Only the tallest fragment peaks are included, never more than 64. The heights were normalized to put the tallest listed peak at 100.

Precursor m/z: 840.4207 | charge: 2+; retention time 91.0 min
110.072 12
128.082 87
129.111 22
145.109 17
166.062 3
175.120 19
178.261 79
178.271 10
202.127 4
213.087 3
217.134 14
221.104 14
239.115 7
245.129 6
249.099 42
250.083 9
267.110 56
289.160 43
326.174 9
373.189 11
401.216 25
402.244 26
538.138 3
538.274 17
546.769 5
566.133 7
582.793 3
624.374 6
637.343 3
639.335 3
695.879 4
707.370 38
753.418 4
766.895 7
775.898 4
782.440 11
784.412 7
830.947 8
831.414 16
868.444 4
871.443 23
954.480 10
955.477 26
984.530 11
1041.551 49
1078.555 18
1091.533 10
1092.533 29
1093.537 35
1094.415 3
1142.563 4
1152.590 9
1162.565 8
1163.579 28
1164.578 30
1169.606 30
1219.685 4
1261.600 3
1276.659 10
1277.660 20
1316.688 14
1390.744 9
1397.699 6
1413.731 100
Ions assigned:
175.120: y1 +R
401.216: y3 +PE
538.274: y4 +H
637.343: y5 +V
784.412: y6 +F
871.443: y7 +S
984.530: y8 +L
1041.551: y9 +G
1169.606: y10 +Q
1316.688: y11 +F
1413.731: y12 +P
707.370: y12++
775.898: y13++ +H
267.110: b2 +EH
1142.563: b10
1152.590: y10-NH3
766.895: y13-H2O++
249.099: b2-H2O
239.115: a2
831.414: precursor-H2O++
217.134: internal PF-CO
245.129: internal PF
373.189: internal PFQ
110.072: imm. H
Likeliest peptide: EHPFQGLSFVHPER
Chance of being right: 99%
Elemental formula: C77H110N22O21
Bonds covered: 12 of 13
Precursor neutral mass: 1678.827 Da

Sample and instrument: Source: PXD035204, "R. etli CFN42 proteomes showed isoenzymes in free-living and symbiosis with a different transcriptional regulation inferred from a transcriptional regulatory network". Biological source: Rhizobium etli CFN 42. Sample conditions: strain: CFN42; material: bacteroids from root nodules; setting: symbiosis with Phaseolus vulgaris; time: 18 days post-inoculation. The peptides result from digestion with trypsin. Spectra were recorded on LTQ using HCD fragmentation.